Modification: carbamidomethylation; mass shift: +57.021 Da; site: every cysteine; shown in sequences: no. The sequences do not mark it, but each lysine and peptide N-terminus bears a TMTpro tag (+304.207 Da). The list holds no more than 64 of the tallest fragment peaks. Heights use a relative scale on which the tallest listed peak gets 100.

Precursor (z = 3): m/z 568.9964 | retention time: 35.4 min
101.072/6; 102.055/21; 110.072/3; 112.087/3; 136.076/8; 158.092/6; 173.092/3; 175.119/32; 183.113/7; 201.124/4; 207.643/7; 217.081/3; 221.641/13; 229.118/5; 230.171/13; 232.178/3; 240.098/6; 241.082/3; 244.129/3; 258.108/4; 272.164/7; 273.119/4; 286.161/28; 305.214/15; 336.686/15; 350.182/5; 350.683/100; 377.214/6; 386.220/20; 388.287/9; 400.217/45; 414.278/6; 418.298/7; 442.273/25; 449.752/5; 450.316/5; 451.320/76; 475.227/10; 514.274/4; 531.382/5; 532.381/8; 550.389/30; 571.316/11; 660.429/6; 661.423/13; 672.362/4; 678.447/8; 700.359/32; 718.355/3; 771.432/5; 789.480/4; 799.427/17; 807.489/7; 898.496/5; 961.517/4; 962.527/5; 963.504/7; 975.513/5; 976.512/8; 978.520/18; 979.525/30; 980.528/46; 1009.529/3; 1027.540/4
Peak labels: y(1) at 451.320, y(2) at 550.389, y(3) at 678.447, y(4) at 807.489, b(1) at 442.273, b(1)²⁺ at 221.641, b(2) at 571.316, b(2)²⁺ at 286.161, b(3) at 700.359, b(3)²⁺ at 350.683, b(4) at 799.427, b(4)²⁺ at 400.217, b(5) at 898.496, b(5)²⁺ at 449.752, b(6) at 1027.540, b(6)²⁺ at 514.274, y(2)-H2O at 532.381, y(3)-NH3 at 661.423, y(4)-H2O at 789.480, b(6)-H2O at 1009.529, a(1) at 414.278, a(3) at 672.362, a(4) at 771.432, internal EV-CO at 201.124, internal EV at 229.118, internal EQ-H2O at 240.098, internal EQ at 258.108, imm(Q) at 101.072, imm(E) at 102.055, imm(H) at 110.072, whole tag at 305.214
Interpretation: HEEVVEQVK
Posterior probability: 0.99
PTMs: only the fixed ones
Theoretical neutral mass: 1703.9703 Da
Precursor error: -1.7 ppm
Explained intensity: 62%
Bonds covered: 8 of 8
Measured neutral mass: 1703.967 Da
Order taken from the database: none

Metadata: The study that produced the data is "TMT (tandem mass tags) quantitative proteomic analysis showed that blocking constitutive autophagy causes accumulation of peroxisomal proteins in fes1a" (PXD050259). Sample: Arabidopsis thaliana. Experimental condition: material: seedlings; medium: MS solid medium. Proteolysis: trypsin. Which instrument and fragmentation? Q Exactive HF and HCD.